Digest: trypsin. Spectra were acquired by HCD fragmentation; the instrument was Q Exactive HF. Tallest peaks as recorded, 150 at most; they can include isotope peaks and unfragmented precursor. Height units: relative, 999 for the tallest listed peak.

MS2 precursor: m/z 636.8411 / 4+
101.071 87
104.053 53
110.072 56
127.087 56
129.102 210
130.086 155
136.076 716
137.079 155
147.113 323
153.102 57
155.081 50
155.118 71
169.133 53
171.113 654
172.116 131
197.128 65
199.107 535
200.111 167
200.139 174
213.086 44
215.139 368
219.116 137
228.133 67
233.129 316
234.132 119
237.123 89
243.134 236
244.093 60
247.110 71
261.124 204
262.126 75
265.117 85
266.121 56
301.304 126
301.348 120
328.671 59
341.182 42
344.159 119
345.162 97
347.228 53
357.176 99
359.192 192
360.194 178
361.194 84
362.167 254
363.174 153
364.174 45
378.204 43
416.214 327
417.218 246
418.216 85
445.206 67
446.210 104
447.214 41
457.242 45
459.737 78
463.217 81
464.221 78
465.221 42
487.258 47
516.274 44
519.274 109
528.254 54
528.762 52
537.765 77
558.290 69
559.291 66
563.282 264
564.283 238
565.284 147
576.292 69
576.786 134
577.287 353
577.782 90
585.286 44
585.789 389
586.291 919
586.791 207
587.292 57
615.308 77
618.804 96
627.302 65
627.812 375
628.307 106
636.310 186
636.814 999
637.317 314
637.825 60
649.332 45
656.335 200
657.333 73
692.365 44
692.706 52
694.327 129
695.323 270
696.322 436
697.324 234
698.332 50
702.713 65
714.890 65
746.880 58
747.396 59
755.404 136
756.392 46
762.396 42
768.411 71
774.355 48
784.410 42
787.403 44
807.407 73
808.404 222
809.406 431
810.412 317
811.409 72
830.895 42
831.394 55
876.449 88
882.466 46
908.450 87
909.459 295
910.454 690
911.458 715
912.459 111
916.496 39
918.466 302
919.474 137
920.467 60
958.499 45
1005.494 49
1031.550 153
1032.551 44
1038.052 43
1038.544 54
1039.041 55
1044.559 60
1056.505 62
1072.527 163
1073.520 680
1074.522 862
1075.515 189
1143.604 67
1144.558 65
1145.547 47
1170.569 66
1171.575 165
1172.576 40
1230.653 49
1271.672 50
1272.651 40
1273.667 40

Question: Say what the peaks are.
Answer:
y1 +K: 147.113
y3 +SL: 347.228
y5 +GD: 519.274
y6 +H: 656.335
y6++: 328.671
y7 +V: 755.404
y7++: 378.204
y8 +Y: 918.466
y8++: 459.737
y9 +I: 1031.550
y9++: 516.274
y11 +AQ: 1230.653
y18++: 1038.052
y18+++: 692.365
b2 +IE: 243.134
b3 +N: 357.176
b20+++: 762.396
y1-H2O: 129.102
y1-NH3: 130.086
b5-H2O: 615.308
a2: 215.139
imm. Q: 101.071
imm. H: 110.072
imm. Y: 136.076
imm. Y isotope: 137.079
y6 isotope: 657.333
y8 isotope: 919.474
y9 isotope: 1032.551

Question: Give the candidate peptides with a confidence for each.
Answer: IENIYIRSEPVAQIYVHGDSLK 0.99